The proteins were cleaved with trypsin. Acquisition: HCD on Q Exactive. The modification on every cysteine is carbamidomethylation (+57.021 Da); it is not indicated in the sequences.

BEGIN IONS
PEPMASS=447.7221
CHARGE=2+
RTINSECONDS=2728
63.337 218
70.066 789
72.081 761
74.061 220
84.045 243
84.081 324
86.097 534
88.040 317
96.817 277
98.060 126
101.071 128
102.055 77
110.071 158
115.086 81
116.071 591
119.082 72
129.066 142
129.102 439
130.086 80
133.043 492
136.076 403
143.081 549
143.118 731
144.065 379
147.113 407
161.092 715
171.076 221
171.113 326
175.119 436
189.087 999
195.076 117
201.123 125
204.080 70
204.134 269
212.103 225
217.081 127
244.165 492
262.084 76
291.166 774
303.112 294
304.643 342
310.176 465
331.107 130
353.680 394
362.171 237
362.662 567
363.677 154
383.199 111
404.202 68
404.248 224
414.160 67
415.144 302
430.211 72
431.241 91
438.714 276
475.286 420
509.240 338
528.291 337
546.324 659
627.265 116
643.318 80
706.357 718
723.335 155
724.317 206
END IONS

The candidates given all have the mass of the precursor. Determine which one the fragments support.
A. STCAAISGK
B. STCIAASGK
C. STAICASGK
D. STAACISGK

Answer: A
Ion matches (b and y): 10 for A, 8 for B, 7 for C and 8 for D.

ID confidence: 99%
Peak annotations: 74.061 [imm(T)], 84.081 [imm(K-NH3)], 86.097 [imm(L/I)], 129.102 [y1-H2O], 130.086 [y1-NH3], 133.043 [imm(C(cam))], 147.113 [y1], 161.092 [a2], 171.076 [b2-H2O], 189.087 [b2], 204.134 [y2], 291.166 [y3], 303.112 [int CAA], 331.107 [b3-H2O], 353.680 [y7^2], 404.202 [y8^2], 404.248 [y4], 438.714 [precursor-H2O^2], 475.286 [y5], 546.324 [y6], 706.357 [y7]